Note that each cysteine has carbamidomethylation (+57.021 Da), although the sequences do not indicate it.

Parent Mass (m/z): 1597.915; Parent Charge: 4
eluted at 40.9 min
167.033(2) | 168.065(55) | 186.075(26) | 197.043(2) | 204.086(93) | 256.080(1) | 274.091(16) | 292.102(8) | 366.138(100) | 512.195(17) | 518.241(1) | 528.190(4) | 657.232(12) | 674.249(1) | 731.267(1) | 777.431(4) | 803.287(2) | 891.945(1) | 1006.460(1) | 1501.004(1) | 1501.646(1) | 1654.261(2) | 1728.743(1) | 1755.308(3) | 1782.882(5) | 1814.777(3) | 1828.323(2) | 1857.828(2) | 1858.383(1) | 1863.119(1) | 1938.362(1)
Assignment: unidentified

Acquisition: Proteolysis: trypsin. Acquired with HCD fragmentation.